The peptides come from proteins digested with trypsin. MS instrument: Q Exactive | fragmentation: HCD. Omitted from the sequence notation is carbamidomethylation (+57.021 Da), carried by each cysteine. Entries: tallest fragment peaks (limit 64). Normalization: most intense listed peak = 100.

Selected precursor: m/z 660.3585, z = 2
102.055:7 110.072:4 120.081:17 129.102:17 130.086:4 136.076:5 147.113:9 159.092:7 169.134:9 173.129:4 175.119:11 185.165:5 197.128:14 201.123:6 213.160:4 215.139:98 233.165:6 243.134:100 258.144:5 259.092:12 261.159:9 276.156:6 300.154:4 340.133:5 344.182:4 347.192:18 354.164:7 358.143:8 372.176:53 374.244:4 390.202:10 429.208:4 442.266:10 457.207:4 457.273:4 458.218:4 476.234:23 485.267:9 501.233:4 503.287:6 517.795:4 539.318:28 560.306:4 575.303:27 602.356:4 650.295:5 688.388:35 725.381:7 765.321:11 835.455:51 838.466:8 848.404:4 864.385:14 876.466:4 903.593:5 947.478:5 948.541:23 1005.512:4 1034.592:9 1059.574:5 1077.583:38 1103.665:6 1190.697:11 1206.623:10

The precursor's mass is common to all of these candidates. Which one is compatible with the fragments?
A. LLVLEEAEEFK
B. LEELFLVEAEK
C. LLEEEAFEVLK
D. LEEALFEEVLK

Choice B (LEELFLVEAEK).

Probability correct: 99%
Assigned peaks: {"imm E": 102.055, "imm F": 120.081, "y1-H2O": 129.102, "y1-NH3": 130.086, "y1": 147.113, "int. LV-CO": 185.165, "int. LV": 213.160, "a2": 215.139, "int. LF-CO": 233.165, "b2": 243.134, "y2-H2O": 258.144, "int. EE": 259.092, "int. LF": 261.159, "y2": 276.156, "int. VEA": 300.154, "a3": 344.182, "y3": 347.192, "b3-H2O": 354.164, "b3": 372.176, "int. LFL": 374.244, "int. ELF": 390.202, "y4": 476.234, "int. ELFL": 503.287, "y5": 575.303, "y6": 688.388, "y7": 835.455, "y8": 948.541, "y9-H2O": 1059.574, "y9": 1077.583, "y10": 1206.623}
Another precursor seems to contribute: VGATIEYNVPVIGEPPPTK, charge 3, m/z 661.03; its peaks: b5 442.266, y5 539.318, y7 725.381, y8 838.466, b9 947.478, y10 1034.592